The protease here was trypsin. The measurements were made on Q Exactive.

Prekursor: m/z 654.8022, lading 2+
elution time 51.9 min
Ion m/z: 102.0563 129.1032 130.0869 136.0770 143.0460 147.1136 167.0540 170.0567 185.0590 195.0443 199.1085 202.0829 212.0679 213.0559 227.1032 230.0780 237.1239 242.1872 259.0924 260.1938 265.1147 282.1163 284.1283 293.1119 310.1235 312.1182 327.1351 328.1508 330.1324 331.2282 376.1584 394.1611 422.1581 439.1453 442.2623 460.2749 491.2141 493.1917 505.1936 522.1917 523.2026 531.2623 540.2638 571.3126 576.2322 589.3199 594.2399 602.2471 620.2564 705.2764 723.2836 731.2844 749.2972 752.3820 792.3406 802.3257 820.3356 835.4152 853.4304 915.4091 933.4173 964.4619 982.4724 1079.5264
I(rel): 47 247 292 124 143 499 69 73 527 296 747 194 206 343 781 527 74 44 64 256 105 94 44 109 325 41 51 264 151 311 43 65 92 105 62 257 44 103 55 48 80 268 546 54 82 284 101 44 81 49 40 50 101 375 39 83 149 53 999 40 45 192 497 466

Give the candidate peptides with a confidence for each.
DNPETYEEALK
Estimated probability: 0.99
Alternatives: nothing close

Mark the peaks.
y1+: 147.1136
y2+: 260.1938
y3+: 331.2282
y4+: 460.2749
y5+: 589.3199
y6+: 752.3820
y7+: 853.4304
y8+: 982.4724
y9+: 1079.5264
y9++: 540.2638
b2+: 230.0780
b3+: 327.1351
y1-H2O+: 129.1032
y1-NH3+: 130.0869
y2-H2O+: 242.1872
y4-H2O+: 442.2623
y5-H2O+: 571.3126
y7-H2O+: 835.4152
y8-H2O+: 964.4619
y9-H2O++: 531.2623
b2-H2O+: 212.0679
b4-NH3+: 439.1453
a2+: 202.0829
internal PE-CO: 199.1085
internal PE: 227.1032
internal EE: 259.0924
internal YE: 293.1119
internal EEA-H2O: 312.1182
internal PET: 328.1508
internal EEA: 330.1324
internal ETY: 394.1611
internal YEE: 422.1581
internal PETY: 491.2141
internal YEEA: 493.1917
internal ETYE: 523.2026
internal PETYE: 620.2564
internal PETYEE: 749.2972
Imm-E: 102.0563
Imm-Y: 136.0770

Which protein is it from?
Patatin group A-3 (Q2MY58), residues 358 to 368; number of other genes with the same peptide: 68.